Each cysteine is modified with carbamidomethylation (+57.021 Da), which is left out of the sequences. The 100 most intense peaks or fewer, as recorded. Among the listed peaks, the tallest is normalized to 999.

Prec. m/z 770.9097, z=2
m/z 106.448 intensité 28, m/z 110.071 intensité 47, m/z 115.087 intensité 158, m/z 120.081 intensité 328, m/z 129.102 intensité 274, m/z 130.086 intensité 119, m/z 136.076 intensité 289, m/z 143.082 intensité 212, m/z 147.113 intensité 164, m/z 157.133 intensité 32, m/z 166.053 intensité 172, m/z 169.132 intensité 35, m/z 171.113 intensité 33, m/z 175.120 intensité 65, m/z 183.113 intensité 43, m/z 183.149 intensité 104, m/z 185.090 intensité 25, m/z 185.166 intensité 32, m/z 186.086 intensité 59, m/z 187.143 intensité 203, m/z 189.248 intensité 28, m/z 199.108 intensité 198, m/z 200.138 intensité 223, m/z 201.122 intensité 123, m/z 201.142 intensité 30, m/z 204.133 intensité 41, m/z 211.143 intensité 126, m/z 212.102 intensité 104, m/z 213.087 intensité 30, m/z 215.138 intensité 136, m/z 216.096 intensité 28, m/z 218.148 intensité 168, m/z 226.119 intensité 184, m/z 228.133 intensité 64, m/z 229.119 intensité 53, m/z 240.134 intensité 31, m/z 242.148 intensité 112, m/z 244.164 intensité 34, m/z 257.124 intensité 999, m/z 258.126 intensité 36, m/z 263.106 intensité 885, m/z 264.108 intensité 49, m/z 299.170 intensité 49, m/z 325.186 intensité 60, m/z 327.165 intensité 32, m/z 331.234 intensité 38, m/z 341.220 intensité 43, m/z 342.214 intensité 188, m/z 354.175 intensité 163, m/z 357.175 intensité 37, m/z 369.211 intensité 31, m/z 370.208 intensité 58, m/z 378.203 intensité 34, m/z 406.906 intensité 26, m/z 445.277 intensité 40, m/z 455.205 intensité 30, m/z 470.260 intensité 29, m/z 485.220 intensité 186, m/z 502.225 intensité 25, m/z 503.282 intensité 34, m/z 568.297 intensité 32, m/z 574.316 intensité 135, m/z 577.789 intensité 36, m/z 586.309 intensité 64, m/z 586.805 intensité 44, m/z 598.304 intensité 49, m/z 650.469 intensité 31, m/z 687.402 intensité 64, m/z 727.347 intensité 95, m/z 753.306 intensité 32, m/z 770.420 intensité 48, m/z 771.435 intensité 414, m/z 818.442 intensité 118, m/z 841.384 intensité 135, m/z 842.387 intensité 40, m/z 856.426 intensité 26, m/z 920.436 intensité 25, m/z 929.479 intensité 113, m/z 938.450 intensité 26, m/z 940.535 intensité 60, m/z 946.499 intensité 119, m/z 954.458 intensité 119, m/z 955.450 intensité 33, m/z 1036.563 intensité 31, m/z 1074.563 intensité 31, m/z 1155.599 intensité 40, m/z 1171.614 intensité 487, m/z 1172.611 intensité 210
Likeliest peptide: AANLPQQMIENIAK 0.99
PTMs: none; Molecular formula: C66H113N19O21S; Precursor error: -2.0 ppm; Intensity explained: 50%; Stretches of unproven order: none
Annotated peaks: 257.124 = b3, 1171.614 = y10, 129.102 = y1-H2O, 200.138 = y2-H2O, 143.082 = b2, 1172.611 = y10 iso1, 342.214 = a4, 485.220 = int(PQQM), 218.148 = y2, 147.113 = y1, 354.175 = int(PQQ), 115.087 = a2, 574.316 = y5, 201.122 = y2-NH3, 946.499 = y8, 130.086 = y1-NH3, 818.442 = y7, 929.479 = y8-NH3, 727.347 = int(PQQMIE), 586.309 = y10^2, 687.402 = y6, 325.186 = int(NLP), 370.208 = b4, 598.304 = int(PQQMI), 299.170 = int(ANL), 586.805 = y10^2 iso1, 445.277 = y4, 331.234 = y3, 357.175 = int(IEN), 258.126 = b3 iso1, 1074.563 = y9, 201.142 = y2-H2O iso1, 470.260 = int(IENI), 502.225 = int(QMIE)

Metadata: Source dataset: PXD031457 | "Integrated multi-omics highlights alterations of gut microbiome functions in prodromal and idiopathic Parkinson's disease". Fecal proteins reduced (DTT), alkylated (iodoacetamide), SP3 bead clean-up, trypsin digestion, two peptide elution fractions; nanoLC on Acclaim PepMap C18 coupled via TriVersa NanoMate to Q Exactive HF, full MS 350-1550 m/z at 120,000 resolution, label-free. Experimental condition: organism: human gut metagenome; material: feces. For digestion, trypsin was used. Tandem mass spectra were obtained on Q Exactive HF.